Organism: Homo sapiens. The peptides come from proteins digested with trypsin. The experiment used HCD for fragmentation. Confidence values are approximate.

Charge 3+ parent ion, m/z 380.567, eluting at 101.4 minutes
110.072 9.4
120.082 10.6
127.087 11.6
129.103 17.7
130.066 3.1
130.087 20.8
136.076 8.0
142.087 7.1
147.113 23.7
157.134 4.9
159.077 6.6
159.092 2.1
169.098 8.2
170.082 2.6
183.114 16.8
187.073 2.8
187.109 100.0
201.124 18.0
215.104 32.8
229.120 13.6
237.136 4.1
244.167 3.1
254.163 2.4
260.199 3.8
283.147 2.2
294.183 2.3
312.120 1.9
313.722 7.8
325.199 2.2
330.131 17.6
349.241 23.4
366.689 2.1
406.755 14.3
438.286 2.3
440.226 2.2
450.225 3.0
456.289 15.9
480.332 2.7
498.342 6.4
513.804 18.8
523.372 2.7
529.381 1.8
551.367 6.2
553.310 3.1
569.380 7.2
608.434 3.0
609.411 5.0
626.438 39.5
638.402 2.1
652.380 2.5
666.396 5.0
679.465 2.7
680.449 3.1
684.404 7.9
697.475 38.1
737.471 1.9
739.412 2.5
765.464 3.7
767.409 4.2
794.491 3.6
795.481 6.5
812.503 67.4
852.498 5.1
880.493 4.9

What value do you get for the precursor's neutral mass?
Neutral mass = 3 × (m/z − 1.00728) = 1138.679 Da.

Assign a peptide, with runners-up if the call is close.
LDVDAPRLLK
Certainty: 99%

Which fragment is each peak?
y(1)-H2O 129.103
y(1)-NH3 130.087
y(1) 147.113
int. DA-CO 159.077
int. AP 169.098
int. DA 187.073
int. DV-CO 187.109
a(2) 201.124
int. DV 215.104
b(2) 229.120
int. PR 254.163
y(2) 260.199
y(5) 2+ 313.722
int. APR 325.199
int. DVD 330.131
y(6) 2+ 349.241
y(7) 2+ 406.755
int. APRL 438.286
int. DAPR 440.226
y(8) 2+ 456.289
int. PRLL 480.332
y(9) 2+ 513.804
y(4) 529.381
y(5)-NH3 609.411
y(5) 626.438
y(6)-NH3 680.449
y(6) 697.475
a(7) 739.412
b(7) 767.409
y(7)-H2O 794.491
y(7)-NH3 795.481
y(7) 812.503
a(8) 852.498
b(8) 880.493

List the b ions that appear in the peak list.
b2, b7 and b8.

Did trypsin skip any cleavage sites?
The count is 1, after R7.

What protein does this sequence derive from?
SEC14-like protein 1 (SEC14L1, Q92503), residues 61 to 70.